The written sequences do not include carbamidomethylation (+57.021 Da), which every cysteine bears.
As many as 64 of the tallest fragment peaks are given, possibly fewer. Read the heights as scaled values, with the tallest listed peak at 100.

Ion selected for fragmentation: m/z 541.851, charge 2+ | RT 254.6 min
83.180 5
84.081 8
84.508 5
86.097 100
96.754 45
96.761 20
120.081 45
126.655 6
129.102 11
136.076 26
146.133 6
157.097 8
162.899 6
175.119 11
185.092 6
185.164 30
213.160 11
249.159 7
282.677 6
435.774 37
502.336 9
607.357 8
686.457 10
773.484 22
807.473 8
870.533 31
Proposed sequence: VLPSALTLLR (99%)
Modified residues: none
Formula: C50H91N13O13
Matched intensity: 56%
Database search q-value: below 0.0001
Measured neutral mass: 1081.687 Da
Residues the ladder does not order: V1-L2, A5-L6, T7-L9
Annotated peaks: 86.097 (imm L/I), 157.097 (PS-CO internal), 175.119 (y1), 185.092 (PS internal), 185.164 (a2), 213.160 (b2), 435.774 (y8^2), 502.336 (y4), 686.457 (y6), 773.484 (y7), 870.533 (y8)

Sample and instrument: In terms of species, the sample is from Trichoplax sp. H2. Conditions of this sample: material: whole animals. The proteins were cleaved with trypsin. Data were collected with HCD fragmentation on Q Exactive.